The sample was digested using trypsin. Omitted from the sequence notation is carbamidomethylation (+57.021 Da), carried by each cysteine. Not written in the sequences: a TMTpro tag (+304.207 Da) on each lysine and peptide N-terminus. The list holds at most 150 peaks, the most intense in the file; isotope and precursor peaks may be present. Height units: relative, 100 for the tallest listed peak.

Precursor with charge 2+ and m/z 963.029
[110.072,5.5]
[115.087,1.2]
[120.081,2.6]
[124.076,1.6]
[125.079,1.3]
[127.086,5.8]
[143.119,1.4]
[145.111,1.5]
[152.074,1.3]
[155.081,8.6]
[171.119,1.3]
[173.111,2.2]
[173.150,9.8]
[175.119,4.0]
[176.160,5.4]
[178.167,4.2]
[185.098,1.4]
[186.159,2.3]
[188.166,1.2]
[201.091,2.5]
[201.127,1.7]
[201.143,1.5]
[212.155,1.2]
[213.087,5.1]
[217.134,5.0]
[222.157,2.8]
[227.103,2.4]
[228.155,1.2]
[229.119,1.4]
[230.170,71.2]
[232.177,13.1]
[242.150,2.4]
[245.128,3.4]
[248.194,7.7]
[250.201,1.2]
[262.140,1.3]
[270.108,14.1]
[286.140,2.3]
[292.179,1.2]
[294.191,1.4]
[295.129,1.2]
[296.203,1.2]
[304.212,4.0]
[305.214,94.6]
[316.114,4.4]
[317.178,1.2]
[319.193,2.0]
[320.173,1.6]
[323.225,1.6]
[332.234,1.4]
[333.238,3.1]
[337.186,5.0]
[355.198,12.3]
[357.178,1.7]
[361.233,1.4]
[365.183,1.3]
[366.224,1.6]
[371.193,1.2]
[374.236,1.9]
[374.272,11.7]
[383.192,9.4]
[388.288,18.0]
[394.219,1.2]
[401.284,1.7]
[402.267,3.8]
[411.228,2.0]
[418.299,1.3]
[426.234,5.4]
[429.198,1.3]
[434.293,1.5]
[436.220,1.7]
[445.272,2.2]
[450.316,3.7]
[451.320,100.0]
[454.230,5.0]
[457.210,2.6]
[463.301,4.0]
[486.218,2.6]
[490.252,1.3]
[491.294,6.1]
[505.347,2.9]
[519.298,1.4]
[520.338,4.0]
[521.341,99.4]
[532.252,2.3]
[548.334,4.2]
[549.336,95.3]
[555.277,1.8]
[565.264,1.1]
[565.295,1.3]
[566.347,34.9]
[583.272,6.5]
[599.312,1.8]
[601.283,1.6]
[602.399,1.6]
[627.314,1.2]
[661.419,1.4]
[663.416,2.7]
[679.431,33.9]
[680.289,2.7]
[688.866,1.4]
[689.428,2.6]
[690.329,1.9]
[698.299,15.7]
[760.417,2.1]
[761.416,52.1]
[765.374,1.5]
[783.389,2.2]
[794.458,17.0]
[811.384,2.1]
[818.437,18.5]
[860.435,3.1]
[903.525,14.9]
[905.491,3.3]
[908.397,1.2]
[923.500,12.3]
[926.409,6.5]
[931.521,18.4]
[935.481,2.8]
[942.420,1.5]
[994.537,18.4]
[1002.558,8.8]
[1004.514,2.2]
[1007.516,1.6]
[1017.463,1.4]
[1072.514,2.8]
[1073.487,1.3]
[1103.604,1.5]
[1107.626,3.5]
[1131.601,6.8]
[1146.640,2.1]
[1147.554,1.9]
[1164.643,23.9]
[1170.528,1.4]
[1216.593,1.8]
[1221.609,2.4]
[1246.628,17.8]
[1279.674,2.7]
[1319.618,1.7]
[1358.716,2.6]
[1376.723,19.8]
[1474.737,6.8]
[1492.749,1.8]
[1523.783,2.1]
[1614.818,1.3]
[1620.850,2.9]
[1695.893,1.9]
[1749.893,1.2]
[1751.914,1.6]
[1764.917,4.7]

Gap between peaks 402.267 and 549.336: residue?
The gap amounts to 147.069; the matching residue is phenylalanine (F) at residue mass 147.068.

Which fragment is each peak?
[(120.081, "immonium F"), (213.087, "int. PD"), (217.134, "int. FP-CO"), (229.119, "int. DI"), (242.150, "int. GLA"), (245.128, "int. FP"), (270.108, "int. PDG"), (286.140, "int. DGL"), (305.214, "intact tag"), (316.114, "int. AED"), (357.178, "int. DGLA"), (371.193, "int. GLAE"), (374.272, "a1+"), (383.192, "int. PDGL"), (402.267, "b1+"), (429.198, "int. LAED"), (434.293, "y1-NH3+"), (451.320, "y1+"), (454.230, "int. PDGLA"), (521.341, "a2+"), (548.334, "y2-H2O+"), (549.336, "b2+"), (566.347, "y2+"), (583.272, "int. PDGLAE"), (661.419, "y3-H2O+"), (679.431, "y3+"), (688.866, "y10++"), (761.416, "b4+"), (794.458, "y4+"), (818.437, "b5+"), (903.525, "a6+"), (905.491, "y5-H2O+"), (923.500, "y5+"), (931.521, "b6+"), (994.537, "y6+"), (1002.558, "b7+"), (1103.604, "a8+"), (1107.626, "y7+"), (1131.601, "b8+"), (1146.640, "y8-H2O+"), (1164.643, "y8+"), (1246.628, "b9+"), (1279.674, "y9+"), (1358.716, "y10-H2O+"), (1376.723, "y10+"), (1474.737, "b11+"), (1523.783, "y11+")]

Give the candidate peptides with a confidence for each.
PFPDGLAEDIDK
Match probability: 0.99

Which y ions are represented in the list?
y1, y2, y3, y4, y5, y6, y7, y8, y9, y10 and y11.

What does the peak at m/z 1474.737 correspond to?
The signal at m/z 1474.737 corresponds to b11+, namely the first 11 residues (PFPDGLAEDID), charge 1+.